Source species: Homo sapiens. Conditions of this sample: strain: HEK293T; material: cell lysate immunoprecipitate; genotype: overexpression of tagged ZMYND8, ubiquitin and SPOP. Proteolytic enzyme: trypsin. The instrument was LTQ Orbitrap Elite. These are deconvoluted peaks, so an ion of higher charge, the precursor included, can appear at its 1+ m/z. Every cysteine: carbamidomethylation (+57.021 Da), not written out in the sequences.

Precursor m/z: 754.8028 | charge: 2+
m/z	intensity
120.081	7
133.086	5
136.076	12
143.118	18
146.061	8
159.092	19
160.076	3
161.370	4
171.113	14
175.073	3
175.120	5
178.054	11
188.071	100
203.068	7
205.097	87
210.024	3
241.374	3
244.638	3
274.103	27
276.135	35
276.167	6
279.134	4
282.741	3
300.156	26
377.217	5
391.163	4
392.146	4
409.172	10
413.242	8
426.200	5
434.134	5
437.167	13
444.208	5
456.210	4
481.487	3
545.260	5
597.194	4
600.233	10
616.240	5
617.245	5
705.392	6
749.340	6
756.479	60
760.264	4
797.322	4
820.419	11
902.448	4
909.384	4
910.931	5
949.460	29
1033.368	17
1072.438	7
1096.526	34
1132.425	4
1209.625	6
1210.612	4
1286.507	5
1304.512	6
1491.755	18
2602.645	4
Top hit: SDAYYCTGDVTAW
Probability correct: 0.99
Next best: none found
Modifications: only the fixed ones | Molecular formula: C66H89N15O24S | Monoisotopic mass: 1507.5926 Da | Matched intensity: 38% | Bond coverage: 9 of 12 | Source protein: Poly [ADP-ribose] polymerase 1 (PARP1, P09874) | Location: 306-318 | Termini: one end was not made by the enzyme | Stretches of unproven order: S1-D2, T7-D9
What each peak is: immonium Y (136.076) | immonium W (159.092) | a2 (175.073) | b2 (203.068) | y1 (205.097) | b3 (274.103) | y2 (276.135) | a4 (409.172) | internal CTGD (434.134) | b4 (437.167) | b5 (600.233) | y7 (749.340) | b6 (760.264) | y8 (909.384) | b9 (1033.368) | y9 (1072.438) | b10 (1132.425) | b12-18 (1286.507) | b12 (1304.512)